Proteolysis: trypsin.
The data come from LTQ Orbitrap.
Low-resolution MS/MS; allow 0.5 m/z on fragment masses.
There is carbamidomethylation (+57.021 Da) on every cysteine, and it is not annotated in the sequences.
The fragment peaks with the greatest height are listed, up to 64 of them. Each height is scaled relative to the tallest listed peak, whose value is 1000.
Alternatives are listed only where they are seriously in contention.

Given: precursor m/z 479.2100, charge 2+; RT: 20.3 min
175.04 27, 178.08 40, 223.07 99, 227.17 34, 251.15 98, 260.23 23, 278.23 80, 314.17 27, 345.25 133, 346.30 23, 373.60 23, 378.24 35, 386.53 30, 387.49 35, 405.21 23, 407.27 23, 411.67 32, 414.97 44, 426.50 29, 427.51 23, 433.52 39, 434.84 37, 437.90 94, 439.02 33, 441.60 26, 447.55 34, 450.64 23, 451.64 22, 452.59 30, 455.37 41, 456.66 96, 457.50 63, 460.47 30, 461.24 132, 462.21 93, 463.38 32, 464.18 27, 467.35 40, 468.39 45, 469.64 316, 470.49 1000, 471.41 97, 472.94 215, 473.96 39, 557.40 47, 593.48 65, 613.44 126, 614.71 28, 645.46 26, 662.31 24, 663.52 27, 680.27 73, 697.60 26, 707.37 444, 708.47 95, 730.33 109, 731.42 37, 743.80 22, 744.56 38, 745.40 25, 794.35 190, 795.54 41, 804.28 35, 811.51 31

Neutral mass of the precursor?
The calculation (m/z − 1.00728) × 2 returns 956.405 Da.

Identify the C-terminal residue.
Lysine, i.e. K.

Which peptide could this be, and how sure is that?
#1 YSNWEMK - 99%

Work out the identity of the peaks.
278.23  y2
407.27  y3
707.37  y5
794.35  y6
251.15  b2
680.27  b5
260.23  y2-H2O
345.25  y5-H2O++
662.31  b5-H2O
223.07  a2
470.49  parent-H2O++
708.47  y5 iso1
795.54  y6 iso1

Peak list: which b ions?
b2 and b5.

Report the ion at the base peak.
What appears at m/z 470.49 is parent-H2O++, namely the whole peptide after loss of water.

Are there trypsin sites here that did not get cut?
No, none.

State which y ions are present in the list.
y2, y3, y5 and y6.